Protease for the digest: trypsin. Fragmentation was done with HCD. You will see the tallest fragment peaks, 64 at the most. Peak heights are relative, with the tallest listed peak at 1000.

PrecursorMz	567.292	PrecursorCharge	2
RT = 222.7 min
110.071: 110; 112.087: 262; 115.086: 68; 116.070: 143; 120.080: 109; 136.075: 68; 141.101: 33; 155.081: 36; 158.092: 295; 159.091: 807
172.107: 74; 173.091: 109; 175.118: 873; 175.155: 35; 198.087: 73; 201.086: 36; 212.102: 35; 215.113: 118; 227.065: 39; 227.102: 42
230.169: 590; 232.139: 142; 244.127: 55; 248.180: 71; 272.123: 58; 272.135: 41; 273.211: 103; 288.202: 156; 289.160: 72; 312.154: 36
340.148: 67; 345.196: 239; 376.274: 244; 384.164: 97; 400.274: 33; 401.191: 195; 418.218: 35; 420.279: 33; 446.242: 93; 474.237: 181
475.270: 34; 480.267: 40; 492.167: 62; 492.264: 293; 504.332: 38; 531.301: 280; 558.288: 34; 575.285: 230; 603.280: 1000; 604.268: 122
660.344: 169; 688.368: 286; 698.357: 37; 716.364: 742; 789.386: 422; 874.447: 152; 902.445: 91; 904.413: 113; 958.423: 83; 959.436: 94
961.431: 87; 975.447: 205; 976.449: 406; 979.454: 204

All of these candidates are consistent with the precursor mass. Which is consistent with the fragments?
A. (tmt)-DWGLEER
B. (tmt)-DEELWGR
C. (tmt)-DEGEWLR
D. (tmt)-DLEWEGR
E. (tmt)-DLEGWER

Option B, (tmt)-DEELWGR. b and y ions that find a matching peak: 3 for A, 11 for B, 6 for C, 5 for D and 3 for E.

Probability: 99%
Assigned peaks:
112.087: R-NH3 immonium
158.092: y1-NH3
159.091: W immonium
175.118: y1
215.113: y2-NH3
230.169: whole tag
232.139: y2
345.196: b1
401.191: y3-NH3
418.218: y3
446.242: a2
474.237: b2
531.301: y4
558.288: p-H2O(2+)
575.285: a3
603.280: b3
660.344: y5
688.368: a4
698.357: b4-H2O
716.364: b4
789.386: y6
874.447: a5
902.445: b5